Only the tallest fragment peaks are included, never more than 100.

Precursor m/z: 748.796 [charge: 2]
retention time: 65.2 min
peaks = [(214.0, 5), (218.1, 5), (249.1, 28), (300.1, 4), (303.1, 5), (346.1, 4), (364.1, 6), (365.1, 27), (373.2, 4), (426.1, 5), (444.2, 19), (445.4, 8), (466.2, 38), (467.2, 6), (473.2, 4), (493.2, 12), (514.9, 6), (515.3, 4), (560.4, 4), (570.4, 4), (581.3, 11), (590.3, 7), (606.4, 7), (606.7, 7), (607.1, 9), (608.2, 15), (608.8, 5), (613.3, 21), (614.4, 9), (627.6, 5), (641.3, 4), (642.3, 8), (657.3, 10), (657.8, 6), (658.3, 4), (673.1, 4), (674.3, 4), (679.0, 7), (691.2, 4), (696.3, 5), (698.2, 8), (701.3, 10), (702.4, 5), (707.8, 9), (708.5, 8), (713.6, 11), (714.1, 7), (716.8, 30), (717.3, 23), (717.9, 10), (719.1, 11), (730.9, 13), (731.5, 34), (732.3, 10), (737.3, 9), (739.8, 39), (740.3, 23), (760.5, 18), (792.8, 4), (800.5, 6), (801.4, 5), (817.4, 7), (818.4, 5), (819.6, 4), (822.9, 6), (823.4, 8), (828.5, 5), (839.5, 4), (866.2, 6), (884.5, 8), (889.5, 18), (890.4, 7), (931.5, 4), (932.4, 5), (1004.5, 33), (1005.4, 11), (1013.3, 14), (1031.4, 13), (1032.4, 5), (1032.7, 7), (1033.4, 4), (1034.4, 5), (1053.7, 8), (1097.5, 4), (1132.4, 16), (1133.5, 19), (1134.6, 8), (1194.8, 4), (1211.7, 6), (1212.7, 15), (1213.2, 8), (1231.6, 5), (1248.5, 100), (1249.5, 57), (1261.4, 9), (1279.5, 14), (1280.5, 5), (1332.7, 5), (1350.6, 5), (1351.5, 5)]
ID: TM(+15.99)DEDEM(+15.99)FTFAK, 0.99
Molecular formula: C63H93N13O25S2; Theoretical neutral mass: 1495.5847 Da; Bond coverage: 11 of 11; Protein: pyridoxal 5'-phosphate synthase (glutamine hydrolyzing) (AB1Y20_006177, A0AB34J3T8); Protein positions: 194-205; Taxon: Prymnesium parvum; Observed mass: 1495.577 Da; Order not shown by the fragments: none
Explained peaks: y2 = 218.1 | b2 = 249.1 | b3-H2O = 346.1 | b3 = 364.1 | y3 = 365.1 | y4 = 466.2 | y4 isotope = 467.2 | b4 = 493.2 | b5-H2O = 590.3 | b5 = 608.2 | y5 = 613.3 | y5 isotope = 614.4 | y11^2+ = 698.2 | b6-H2O = 719.1 | b6 = 737.3 | prec-H2O^2+ = 739.8 | y6 = 760.5 | b7-H2O = 866.2 | y7 = 889.5 | y7 isotope = 890.4 | y8 = 1004.5 | y8 isotope = 1005.4 | b8-H2O = 1013.3 | b8 = 1031.4 | b8 isotope = 1032.4 | b9 = 1132.4 | y9 = 1133.5 | y9 isotope = 1134.6 | y10 = 1248.5 | y10 isotope = 1249.5 | b10-H2O = 1261.4 | b10 = 1279.5 | b10 isotope = 1280.5 | b11 = 1350.6 | b11 isotope = 1351.5

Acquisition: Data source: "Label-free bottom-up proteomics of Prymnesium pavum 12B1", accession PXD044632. The biological material was derived from Prymnesium parvum. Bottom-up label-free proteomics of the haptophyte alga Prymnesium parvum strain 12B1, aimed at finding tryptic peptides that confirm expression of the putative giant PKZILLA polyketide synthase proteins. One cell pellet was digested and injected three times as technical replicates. Recorded for this sample: strain: 12B1; material: lyophilized cell pellet; extract: tryptic peptides (urea/SDS lysate). The digesting enzyme was trypsin. Tandem mass spectra were obtained on Orbitrap Fusion by means of CID fragmentation. Low-resolution MS/MS; allow 0.5 m/z on fragment masses.